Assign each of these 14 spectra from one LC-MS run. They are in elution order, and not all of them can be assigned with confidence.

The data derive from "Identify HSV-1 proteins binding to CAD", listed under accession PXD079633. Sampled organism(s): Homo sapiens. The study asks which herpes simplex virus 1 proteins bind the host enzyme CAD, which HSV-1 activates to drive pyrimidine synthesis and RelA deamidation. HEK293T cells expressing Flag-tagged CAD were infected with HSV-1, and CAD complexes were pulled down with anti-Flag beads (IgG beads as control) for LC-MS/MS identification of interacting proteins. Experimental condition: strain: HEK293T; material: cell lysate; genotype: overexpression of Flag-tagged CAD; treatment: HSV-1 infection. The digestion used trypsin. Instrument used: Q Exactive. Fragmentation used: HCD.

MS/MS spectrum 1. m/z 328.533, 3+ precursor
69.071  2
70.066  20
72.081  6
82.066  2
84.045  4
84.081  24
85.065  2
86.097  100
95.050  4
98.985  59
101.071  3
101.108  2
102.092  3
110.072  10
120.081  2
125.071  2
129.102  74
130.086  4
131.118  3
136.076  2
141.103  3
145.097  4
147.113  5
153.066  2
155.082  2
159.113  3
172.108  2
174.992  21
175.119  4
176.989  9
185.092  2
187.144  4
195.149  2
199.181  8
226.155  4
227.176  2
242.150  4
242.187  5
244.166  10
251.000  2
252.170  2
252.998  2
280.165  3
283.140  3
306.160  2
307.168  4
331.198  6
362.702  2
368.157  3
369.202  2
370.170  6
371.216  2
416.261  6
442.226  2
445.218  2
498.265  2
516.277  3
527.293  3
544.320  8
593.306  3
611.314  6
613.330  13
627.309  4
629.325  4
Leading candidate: not identified
Measured neutral mass: 982.577 Da

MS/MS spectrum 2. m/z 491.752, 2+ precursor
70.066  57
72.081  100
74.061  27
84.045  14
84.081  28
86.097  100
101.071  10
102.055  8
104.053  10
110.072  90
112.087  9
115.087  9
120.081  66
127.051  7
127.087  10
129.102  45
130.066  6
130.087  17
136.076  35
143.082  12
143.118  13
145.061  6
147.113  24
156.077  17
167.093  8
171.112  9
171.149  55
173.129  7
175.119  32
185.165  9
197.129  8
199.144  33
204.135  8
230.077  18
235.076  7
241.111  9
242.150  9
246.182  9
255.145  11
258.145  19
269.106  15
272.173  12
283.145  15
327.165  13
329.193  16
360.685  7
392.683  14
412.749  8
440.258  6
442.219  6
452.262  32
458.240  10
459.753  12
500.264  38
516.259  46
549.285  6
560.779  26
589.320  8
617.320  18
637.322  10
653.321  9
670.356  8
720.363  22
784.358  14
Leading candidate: VVMHPM[+15.9949]PR
Match probability: 85%
Other possibilities: VVM[+15.9949]HPMPR (confidence 15%)
The peaks do not settle the modification site.
PTMs: oxidation on M6 | Explained intensity: 44% | Taxon: Homo sapiens | Measured neutral mass: 981.489 Da
Interpreted peaks (best match):
70.066 → Imm-P
72.081 → Imm-V
104.053 → Imm-M
110.072 → Imm-H
112.087 → Imm-R-NH3
171.149 → a2
175.119 → y1
199.144 → b2
255.145 → y2-NH3
272.173 → y2
327.165 → y5++
360.685 → y6-CH4SO++
392.683 → y6++
442.219 → y7++
452.262 → y4-CH4SO
459.753 → p-CH4SO++
516.259 → y4
589.320 → y5-CH4SO
653.321 → y5
720.363 → y6-CH4SO
784.358 → y6

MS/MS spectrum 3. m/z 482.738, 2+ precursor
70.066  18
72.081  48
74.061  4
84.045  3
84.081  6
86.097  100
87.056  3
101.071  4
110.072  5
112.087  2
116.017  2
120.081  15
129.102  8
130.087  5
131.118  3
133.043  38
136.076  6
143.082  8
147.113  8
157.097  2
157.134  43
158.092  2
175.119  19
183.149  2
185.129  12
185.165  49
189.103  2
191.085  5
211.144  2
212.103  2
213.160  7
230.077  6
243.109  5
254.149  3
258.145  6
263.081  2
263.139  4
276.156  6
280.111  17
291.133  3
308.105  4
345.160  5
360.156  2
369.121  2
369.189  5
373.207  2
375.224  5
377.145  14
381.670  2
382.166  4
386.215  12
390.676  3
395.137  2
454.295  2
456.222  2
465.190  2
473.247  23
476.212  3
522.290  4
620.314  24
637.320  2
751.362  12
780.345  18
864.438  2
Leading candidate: ALC[+57.0215]FSPNR
Match probability: 98%
Other possibilities: n/a
PTMs: carbamidomethylation on C3 | Explained intensity: 58% | Taxon: Homo sapiens | Measured neutral mass: 963.461 Da
Interpreted peaks:
70.066 → Imm-P
86.097 → Imm-L/I
87.056 → Imm-N
112.087 → Imm-R-NH3
120.081 → Imm-F
133.043 → Imm-C(cam)
157.134 → a2
158.092 → y1-NH3
175.119 → y1
185.129 → b2
212.103 → internal-PN
280.111 → internal-C[+57.0215]F-CO
308.105 → internal-C[+57.0215]F
345.160 → b3
369.189 → y3-NH3
381.670 → y6-H2O++
382.166 → y6-NH3++
386.215 → y3
390.676 → y6++
395.137 → internal-C[+57.0215]FS
456.222 → y4-NH3
473.247 → y4
620.314 → y5
780.345 → y6

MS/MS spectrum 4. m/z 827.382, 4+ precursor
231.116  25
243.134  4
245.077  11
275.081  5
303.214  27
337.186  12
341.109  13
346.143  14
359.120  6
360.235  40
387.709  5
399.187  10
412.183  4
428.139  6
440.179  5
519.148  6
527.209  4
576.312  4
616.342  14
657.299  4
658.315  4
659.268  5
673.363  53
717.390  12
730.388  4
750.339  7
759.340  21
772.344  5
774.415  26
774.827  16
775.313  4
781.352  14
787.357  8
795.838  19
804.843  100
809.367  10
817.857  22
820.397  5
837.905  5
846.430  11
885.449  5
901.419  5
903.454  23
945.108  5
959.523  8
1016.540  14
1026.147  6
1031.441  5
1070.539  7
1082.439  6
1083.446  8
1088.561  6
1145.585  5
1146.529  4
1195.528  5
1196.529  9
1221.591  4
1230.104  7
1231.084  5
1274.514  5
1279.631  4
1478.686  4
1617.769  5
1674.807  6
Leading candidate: MVDENC[+57.0215]VGFDHTVKPVSDMELETPTDK[+57.0215]R
Match probability: 60%
Other possibilities: MVDENC[+57.0215]VGFDHTVKPVSDMELETPTD[+57.0215]KR (confidence 15%)
The peaks do not settle the modification site.
Measured neutral mass: 3305.499 Da
Interpreted peaks (best match):
231.116 → b2
337.186 → y5++
341.109 → internal-DEN-H2O
346.143 → b3
359.120 → internal-DEN
360.235 → y2
387.709 → y6++
399.187 → internal-PVSD
519.148 → internal-DENC[+57.0215]
576.312 → y4
659.268 → internal-PVSDME
673.363 → y5
774.415 → y6
820.397 → y21+++
837.905 → y14++
885.449 → y7-H2O
903.454 → y7
1016.540 → y8
1026.147 → y26+++
1070.539 → y18++
1145.585 → y9
1221.591 → y21-NH3++
1230.104 → y21++
1279.631 → y22++
1478.686 → y12
1674.807 → y14

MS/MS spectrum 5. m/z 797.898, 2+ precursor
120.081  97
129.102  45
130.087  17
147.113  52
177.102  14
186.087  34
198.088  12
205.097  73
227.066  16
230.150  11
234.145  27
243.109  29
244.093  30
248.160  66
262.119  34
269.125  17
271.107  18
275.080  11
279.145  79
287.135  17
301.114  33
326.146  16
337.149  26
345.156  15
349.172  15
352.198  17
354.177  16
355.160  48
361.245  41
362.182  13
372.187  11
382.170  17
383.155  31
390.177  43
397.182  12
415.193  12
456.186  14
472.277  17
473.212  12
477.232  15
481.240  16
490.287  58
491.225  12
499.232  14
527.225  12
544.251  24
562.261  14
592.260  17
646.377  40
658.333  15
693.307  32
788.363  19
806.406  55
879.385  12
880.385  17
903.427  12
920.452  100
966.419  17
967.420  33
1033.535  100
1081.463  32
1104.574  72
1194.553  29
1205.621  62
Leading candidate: FGGQTALNC[+57.0215]GVELTK
Match probability: 99%
Other possibilities: n/a
PTMs: carbamidomethylation on C9 | Explained intensity: 62% | Taxon: Homo sapiens | Measured neutral mass: 1593.781 Da
Interpreted peaks:
120.081 → Imm-F
129.102 → y1-H2O
130.087 → y1-NH3
147.113 → y1
177.102 → a2
186.087 → internal-GQ
205.097 → b2
230.150 → y2-H2O
243.109 → internal-GGQ
248.160 → y2
262.119 → b3
269.125 → internal-GQT-H2O
275.080 → internal-NC[+57.0215]
287.135 → internal-GQT
361.245 → y3
362.182 → a4
390.177 → b4
472.277 → y4-H2O
473.212 → b5-H2O
490.287 → y4
491.225 → b5
544.251 → b6-H2O
562.261 → b6
646.377 → y6
658.333 → y12-H2O++
806.406 → y7
903.427 → y8-NH3
920.452 → y8
1033.535 → y9
1104.574 → y10
1205.621 → y11

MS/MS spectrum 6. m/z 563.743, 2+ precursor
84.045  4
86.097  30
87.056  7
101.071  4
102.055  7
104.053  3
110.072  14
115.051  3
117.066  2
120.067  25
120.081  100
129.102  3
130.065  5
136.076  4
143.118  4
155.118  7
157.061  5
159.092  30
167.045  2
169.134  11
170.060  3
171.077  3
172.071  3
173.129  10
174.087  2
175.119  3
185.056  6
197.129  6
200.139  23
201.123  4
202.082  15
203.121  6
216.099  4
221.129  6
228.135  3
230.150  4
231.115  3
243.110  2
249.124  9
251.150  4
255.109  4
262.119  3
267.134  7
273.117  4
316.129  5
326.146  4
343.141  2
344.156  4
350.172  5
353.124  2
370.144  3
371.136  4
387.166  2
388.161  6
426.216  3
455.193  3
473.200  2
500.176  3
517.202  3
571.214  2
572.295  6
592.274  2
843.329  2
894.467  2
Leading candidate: SNWEAGNTFT
Match probability: 99%
Other possibilities: n/a
PTMs: none | Explained intensity: 57% | Measured neutral mass: 1125.471 Da
Interpreted peaks:
84.045 → Imm-E-H2O
87.056 → Imm-N
102.055 → y1-H2O
120.067 → y1
120.081 → Imm-F
159.092 → Imm-W
172.071 → internal-GN
174.087 → a2
185.056 → b2-NH3
202.082 → b2
216.099 → internal-NT
243.110 → internal-AGN
249.124 → y2-H2O
255.109 → internal-GNT-H2O
267.134 → y2
273.117 → internal-GNT
316.129 → internal-WE
344.156 → internal-AGNT
350.172 → y3-H2O
371.136 → b3-NH3
387.166 → internal-WEA
388.161 → b3
500.176 → b4-NH3
517.202 → b4
571.214 → b5-NH3
592.274 → y6-H2O
843.329 → b8-NH3

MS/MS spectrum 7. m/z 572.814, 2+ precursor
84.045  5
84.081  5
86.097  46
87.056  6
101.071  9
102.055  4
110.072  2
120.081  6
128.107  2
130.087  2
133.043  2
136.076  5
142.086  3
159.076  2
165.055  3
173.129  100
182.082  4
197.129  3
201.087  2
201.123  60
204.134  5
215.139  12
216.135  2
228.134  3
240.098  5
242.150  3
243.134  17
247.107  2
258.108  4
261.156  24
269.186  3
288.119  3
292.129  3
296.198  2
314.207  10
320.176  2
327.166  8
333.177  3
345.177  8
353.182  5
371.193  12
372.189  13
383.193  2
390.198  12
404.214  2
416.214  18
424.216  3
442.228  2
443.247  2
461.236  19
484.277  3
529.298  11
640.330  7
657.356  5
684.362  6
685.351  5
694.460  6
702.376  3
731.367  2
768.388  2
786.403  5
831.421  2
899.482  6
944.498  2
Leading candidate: SILEQLAEKN
Match probability: 99%
Other possibilities: n/a
PTMs: none | Explained intensity: 78% | Taxon: Homo sapiens | Measured neutral mass: 1143.613 Da
Interpreted peaks:
84.045 → Imm-E-H2O
84.081 → Imm-K-NH3
86.097 → Imm-L/I
87.056 → Imm-N
101.071 → Imm-Q
102.055 → Imm-E
173.129 → a2
201.087 → internal-AE
201.123 → b2
215.139 → internal-LE-CO
240.098 → internal-EQ-H2O
242.150 → internal-QL
243.134 → internal-LE
258.108 → internal-EQ
261.156 → y2
296.198 → b3-H2O
314.207 → b3
353.182 → internal-LEQ-H2O
371.193 → internal-LEQ
372.189 → y3-H2O
390.198 → y3
416.214 → y7++
442.228 → internal-EQLA
443.247 → b4
461.236 → y4
484.277 → internal-ILEQ
529.298 → y9++
684.362 → y6-H2O
685.351 → y6-NH3
702.376 → y6
831.421 → y7
944.498 → y8

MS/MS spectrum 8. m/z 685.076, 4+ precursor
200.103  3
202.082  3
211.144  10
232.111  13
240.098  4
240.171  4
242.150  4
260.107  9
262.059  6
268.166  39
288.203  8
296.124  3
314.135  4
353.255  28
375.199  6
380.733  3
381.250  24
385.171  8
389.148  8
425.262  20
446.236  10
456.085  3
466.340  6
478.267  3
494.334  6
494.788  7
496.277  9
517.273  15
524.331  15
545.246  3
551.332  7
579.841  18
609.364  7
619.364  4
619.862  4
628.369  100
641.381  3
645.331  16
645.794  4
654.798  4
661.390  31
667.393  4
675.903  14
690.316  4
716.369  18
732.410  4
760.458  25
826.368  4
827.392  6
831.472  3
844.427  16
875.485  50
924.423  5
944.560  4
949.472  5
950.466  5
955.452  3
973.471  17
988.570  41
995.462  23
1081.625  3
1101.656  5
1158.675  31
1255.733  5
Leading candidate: [+57.0215]-MAEIGEHVAPSEAANSLEQAQAAAER
Match probability: 60%
Other possibilities: M[+57.0215]AEIGEHVAPSEAANSLEQAQAAAER (confidence 10%)
The peaks do not settle the modification site.
Measured neutral mass: 2736.275 Da
Interpreted peaks (best match):
232.111 → a2
260.107 → b2
268.166 → internal-VAP
296.124 → internal-PSE-H2O
314.135 → internal-PSE
375.199 → y3
385.171 → internal-APSE
389.148 → b3
446.236 → y4
517.273 → y5
645.331 → y6
645.794 → b12-H2O++
654.798 → b12++
690.316 → b13++
716.369 → y7
826.368 → b16++
844.427 → y8
924.423 → b8
955.452 → y9-H2O
973.471 → y9
995.462 → b9

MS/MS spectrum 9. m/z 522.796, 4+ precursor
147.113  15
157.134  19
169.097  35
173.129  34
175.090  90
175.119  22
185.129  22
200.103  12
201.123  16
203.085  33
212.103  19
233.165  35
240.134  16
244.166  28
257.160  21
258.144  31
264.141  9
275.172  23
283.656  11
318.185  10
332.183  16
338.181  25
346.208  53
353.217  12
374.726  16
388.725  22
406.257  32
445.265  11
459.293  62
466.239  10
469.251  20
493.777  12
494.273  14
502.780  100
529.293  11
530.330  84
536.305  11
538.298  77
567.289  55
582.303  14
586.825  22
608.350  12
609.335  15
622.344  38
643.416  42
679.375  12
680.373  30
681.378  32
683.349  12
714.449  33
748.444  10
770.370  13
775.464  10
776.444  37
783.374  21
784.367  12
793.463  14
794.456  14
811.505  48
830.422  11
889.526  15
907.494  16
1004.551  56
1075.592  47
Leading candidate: AMPNTRPPIIDAPALALAQK
Match probability: 90%
Other possibilities: n/a
PTMs: none | Explained intensity: 36% | Taxon: Homo sapiens | Measured neutral mass: 2087.155 Da
Interpreted peaks:
147.113 → y1
175.090 → a2
203.085 → b2
240.134 → internal-APA
257.160 → y2-H2O
258.144 → y2-NH3
275.172 → y2
346.208 → y3
353.217 → internal-APAL
406.257 → y8++
459.293 → y4
469.251 → internal-PNTR
530.330 → y5
536.305 → internal-PPIID
643.416 → y6
714.449 → y7
811.505 → y8

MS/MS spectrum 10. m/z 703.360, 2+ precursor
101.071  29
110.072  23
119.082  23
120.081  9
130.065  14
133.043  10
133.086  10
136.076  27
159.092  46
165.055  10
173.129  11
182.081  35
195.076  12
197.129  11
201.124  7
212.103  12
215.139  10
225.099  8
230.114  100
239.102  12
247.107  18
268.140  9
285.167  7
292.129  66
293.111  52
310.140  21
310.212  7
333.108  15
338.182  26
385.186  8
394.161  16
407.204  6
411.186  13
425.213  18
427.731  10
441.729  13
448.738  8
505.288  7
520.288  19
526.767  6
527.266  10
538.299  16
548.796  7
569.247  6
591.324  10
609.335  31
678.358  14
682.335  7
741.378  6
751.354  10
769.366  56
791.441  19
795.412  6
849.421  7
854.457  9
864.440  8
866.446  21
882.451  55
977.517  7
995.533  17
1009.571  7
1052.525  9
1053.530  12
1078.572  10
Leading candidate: TVHSLAC[+57.0215]LLTQY
Match probability: 99%
Other possibilities: n/a
PTMs: carbamidomethylation on C7 | Explained intensity: 69% | Taxon: Homo sapiens | Measured neutral mass: 1404.705 Da
Interpreted peaks:
101.071 → Imm-Q
110.072 → Imm-H
133.043 → Imm-C(cam)
136.076 → Imm-Y
173.129 → a2
182.081 → y1
197.129 → internal-LT-H2O
201.124 → b2
212.103 → internal-TQ-H2O
215.139 → internal-LT
225.099 → internal-HS
230.114 → internal-TQ
292.129 → y2-H2O
293.111 → y2-NH3
310.140 → y2
338.182 → b3
385.186 → b7++
394.161 → y3-NH3
407.204 → b4-H2O
411.186 → y3
425.213 → b4
441.729 → b8++
520.288 → b5-H2O
538.299 → b5
548.796 → b10++
591.324 → b6-H2O
609.335 → b6
751.354 → b7-H2O
769.366 → b7
854.457 → a8
864.440 → b8-H2O
882.451 → b8
977.517 → b9-H2O
995.533 → b9
1078.572 → b10-H2O

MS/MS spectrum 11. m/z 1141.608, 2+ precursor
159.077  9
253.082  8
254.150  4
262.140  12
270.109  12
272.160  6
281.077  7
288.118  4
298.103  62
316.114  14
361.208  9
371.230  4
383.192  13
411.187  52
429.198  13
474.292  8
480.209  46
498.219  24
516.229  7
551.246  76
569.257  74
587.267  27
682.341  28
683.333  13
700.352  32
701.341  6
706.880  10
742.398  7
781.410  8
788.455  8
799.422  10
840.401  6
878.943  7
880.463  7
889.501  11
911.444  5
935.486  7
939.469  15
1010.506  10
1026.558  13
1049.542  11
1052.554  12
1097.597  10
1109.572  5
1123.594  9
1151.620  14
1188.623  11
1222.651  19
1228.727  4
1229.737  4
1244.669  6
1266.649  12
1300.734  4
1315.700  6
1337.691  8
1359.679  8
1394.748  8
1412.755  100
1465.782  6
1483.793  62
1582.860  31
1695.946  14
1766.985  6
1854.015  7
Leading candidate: EE[+57.0215]LSALVAPAFAHTSQVLVDK
Match probability: 25%
Other possibilities: [+57.0215]-EELSALVAPAFAHTSQVLVDK (confidence 25%); E[+57.0215]ELSALVAPAFAHTSQVLVDK (confidence 20%)
The peaks do not settle the modification site.
Measured neutral mass: 2281.201 Da
Interpreted peaks (best match):
159.077 → internal-SA
254.150 → internal-LSA-H2O
262.140 → y2
272.160 → internal-LSA
288.118 → a2
298.103 → b2-H2O
316.114 → b2
361.208 → y3
371.230 → internal-SALV
411.187 → b3-H2O
429.198 → b3
474.292 → y4
498.219 → b4-H2O
516.229 → b4
569.257 → b5-H2O
587.267 → b5
682.341 → b6-H2O
700.352 → b6
706.880 → y13++
742.398 → y14++
781.410 → b7-H2O
788.455 → y7
799.422 → b7
889.501 → y8
1026.558 → y9
1097.597 → y10
1244.669 → y11
1315.700 → y12
1394.748 → y13-H2O
1412.755 → y13
1465.782 → y14-H2O
1483.793 → y14
1582.860 → y15
1695.946 → y16
1766.985 → y17
1854.015 → y18

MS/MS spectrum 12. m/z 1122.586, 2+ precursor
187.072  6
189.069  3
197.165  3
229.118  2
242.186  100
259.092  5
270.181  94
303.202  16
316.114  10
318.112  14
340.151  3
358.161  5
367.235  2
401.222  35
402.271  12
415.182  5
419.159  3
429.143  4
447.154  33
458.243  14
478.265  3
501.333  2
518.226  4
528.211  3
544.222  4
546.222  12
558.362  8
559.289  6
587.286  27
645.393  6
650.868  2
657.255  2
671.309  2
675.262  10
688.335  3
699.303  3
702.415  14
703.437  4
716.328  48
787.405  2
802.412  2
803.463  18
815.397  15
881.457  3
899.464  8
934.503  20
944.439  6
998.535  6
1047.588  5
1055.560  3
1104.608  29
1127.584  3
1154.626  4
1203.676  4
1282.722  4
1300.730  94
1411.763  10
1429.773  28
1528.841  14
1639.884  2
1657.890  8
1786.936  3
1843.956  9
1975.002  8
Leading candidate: [+57.0215]-VIMGEEVEPVGLMTGSGVVGVK
Match probability: 75%
Other possibilities: n/a
Measured neutral mass: 2243.157 Da
Interpreted peaks:
187.072 → internal-GE
189.069 → internal-MG
229.118 → internal-EV
242.186 → a2
259.092 → internal-EE
270.181 → b2
303.202 → y3
316.114 → internal-GEE
318.112 → internal-MGE
340.151 → internal-EEV-H2O
358.161 → internal-EEV
367.235 → internal-PVGL
401.222 → b3
402.271 → y4
415.182 → internal-GEEV
447.154 → internal-MGEE
458.243 → b4
558.362 → y6
559.289 → a5
587.286 → b5
645.393 → y7
650.868 → y14++
688.335 → a6
702.415 → y8
716.328 → b6
787.405 → a7
803.463 → y9
815.397 → b7
934.503 → y10
944.439 → b8
1047.588 → y11
1104.608 → y12
1203.676 → y13
1282.722 → y14-H2O
1300.730 → y14
1411.763 → y15-H2O
1429.773 → y15
1528.841 → y16
1639.884 → y17-H2O
1657.890 → y17
1786.936 → y18
1843.956 → y19
1975.002 → y20

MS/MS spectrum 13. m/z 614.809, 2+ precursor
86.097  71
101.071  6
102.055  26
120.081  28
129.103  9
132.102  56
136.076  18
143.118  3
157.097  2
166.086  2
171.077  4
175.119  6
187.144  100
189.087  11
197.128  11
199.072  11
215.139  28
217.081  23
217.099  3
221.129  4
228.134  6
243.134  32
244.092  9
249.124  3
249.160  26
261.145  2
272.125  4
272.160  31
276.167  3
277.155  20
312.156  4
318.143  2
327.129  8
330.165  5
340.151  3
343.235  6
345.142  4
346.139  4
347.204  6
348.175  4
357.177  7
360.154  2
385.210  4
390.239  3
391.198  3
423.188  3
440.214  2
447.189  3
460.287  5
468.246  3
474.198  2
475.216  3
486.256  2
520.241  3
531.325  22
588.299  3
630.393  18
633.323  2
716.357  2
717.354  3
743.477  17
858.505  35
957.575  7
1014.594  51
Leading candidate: LYLNETFSEL
Match probability: 99%
Other possibilities: n/a
PTMs: none | Explained intensity: 40% | Taxon: Homo sapiens | Measured neutral mass: 1227.603 Da
Interpreted peaks:
86.097 → Imm-L/I
102.055 → Imm-E
120.081 → Imm-F
132.102 → y1
136.076 → Imm-Y
243.134 → y2-H2O
249.160 → a2
261.145 → y2
277.155 → b2
327.129 → internal-NET-H2O
330.165 → y3-H2O
345.142 → internal-NET
348.175 → y3
357.177 → internal-LNE
390.239 → b3
391.198 → internal-YLN
520.241 → internal-YLNE
633.323 → b5
716.357 → b6-H2O

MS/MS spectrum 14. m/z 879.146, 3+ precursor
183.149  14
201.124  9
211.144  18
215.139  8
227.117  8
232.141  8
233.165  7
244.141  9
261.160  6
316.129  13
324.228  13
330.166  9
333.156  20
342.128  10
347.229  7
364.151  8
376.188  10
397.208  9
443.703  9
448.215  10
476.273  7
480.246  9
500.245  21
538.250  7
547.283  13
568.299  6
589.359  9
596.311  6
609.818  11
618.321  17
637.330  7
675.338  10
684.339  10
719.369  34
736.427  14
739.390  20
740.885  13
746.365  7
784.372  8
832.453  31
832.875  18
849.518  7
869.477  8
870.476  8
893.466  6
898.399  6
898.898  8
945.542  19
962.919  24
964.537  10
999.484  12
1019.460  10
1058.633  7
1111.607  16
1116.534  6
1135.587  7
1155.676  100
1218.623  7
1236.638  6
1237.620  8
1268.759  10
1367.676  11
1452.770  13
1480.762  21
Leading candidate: SRPPPGFPGLETMLPLLLTAVSEGR
Match probability: 99%
Other possibilities: n/a
PTMs: none | Explained intensity: 57% | Taxon: Homo sapiens | Measured neutral mass: 2634.416 Da
Interpreted peaks:
183.149 → internal-LP-CO
211.144 → internal-LP
215.139 → internal-LT
227.117 → b2-NH3
232.141 → y2
244.141 → b2
324.228 → internal-LPL
397.208 → internal-PGLE
448.215 → y4
547.283 → y5
568.299 → b11++
609.818 → b12-H2O++
618.321 → y6
675.338 → b13-H2O++
684.339 → b13++
719.369 → y7
739.390 → b7
740.885 → b14++
832.453 → y8
893.466 → b9
945.542 → y9
1135.587 → b11
1155.676 → y11
1218.623 → b12-H2O
1236.638 → b12
1268.759 → y12
1367.676 → b13
1452.770 → a14
1480.762 → b14